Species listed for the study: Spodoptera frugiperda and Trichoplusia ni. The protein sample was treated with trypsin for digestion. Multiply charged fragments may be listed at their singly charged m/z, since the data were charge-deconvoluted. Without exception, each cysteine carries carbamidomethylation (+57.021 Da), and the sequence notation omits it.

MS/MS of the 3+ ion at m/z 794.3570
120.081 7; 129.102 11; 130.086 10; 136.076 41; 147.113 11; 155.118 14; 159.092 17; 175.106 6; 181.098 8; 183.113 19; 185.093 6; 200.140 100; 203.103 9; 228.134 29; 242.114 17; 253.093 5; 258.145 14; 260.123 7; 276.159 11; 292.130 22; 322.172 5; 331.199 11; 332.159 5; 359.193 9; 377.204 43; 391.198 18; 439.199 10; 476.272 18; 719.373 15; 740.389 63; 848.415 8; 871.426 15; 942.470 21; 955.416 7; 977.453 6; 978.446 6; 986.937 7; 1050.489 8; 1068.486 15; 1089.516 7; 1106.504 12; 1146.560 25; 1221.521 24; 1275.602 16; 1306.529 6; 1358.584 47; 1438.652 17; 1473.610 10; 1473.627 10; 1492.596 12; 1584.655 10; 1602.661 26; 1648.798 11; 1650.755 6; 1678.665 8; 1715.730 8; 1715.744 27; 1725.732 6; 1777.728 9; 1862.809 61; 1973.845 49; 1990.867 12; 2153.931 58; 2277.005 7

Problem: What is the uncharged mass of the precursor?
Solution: Taking the proton mass 1.00728 off the m/z and then multiplying by 3 gives 2380.049 Da.

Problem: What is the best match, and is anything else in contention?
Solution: NLYQFLEDHDEEEGWVTEK - 99%

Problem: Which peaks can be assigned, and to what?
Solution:
120.08  F immonium
129.10  y1-H2O
130.09  y1-NH3
136.08  Y immonium
147.11  y1
159.09  W immonium
200.14  a2
228.13  b2
253.09  int. DH
258.15  y2-H2O
276.16  y2
292.13  int. YQ
359.19  y3-H2O
377.20  y3
391.20  b3
439.20  int. YQF
476.27  y4
719.37  y6
848.42  y7
977.45  y8
986.94  y16-H2O 2+
1106.50  y9
1221.52  y10
1358.58  y11
1473.61  y12
1584.66  y13-H2O
1602.66  y13
1715.74  y14
1862.81  y15
1973.85  y16-NH3
1990.87  y16
2153.93  y17

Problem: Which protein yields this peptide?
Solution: Spectrin beta chain, non-erythrocytic 1 (LOC118278469, A0A9R0E5Y1, Spodoptera frugiperda), residues 646 to 664 (shared; other genes: 1).

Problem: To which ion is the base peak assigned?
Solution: m/z 200.140 represents a2, namely the first 2 residues (NL), charge 1+, minus CO.

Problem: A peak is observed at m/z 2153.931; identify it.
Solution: The signal at m/z 2153.931 corresponds to y17, namely the last 17 residues (YQFLEDHDEEEGWVTEK), charge 1+.

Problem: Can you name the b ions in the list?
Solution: b2 and b3.